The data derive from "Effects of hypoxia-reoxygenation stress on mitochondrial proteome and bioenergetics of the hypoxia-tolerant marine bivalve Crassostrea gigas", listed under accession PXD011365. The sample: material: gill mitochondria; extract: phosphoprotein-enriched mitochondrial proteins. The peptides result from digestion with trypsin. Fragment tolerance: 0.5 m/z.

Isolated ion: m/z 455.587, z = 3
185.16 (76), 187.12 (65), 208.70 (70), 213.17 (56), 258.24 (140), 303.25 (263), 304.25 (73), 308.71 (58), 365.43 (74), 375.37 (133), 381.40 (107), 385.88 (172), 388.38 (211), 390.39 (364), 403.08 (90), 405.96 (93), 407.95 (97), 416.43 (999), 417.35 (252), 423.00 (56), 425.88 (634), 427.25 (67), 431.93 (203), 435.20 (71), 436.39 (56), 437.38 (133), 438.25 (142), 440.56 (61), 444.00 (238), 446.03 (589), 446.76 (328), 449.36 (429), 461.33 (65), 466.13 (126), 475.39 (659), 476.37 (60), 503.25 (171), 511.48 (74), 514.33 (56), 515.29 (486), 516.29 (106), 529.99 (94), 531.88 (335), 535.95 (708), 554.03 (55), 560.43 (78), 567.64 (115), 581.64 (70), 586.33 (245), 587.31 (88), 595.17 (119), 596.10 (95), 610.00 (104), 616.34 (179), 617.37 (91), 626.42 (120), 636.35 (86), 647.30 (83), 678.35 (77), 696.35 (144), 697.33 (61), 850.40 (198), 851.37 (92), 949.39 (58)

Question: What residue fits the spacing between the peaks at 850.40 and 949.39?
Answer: Spacing 98.99 -> valine (V), residue mass 99.07.

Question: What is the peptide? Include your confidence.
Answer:
* LAHLC[Carbamidomethyl]PSAVLQR	high

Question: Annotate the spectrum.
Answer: b2 185.16, y3++ 208.70, y4++ 258.24, y2 303.25, b7-H2O++ 381.40, y7++ 385.88, b7++ 390.39, y3 416.43, y3 13C 417.35, b8++ 425.88, b4 435.20, y8++ or b9-H2O++ 466.13, b9++ 475.39, y4 515.29, y4 13C 516.29, b10++ 531.88, y5 586.33, y5 13C 587.31, y11++ 626.42, b8 850.40, b8 13C 851.37, b9 949.39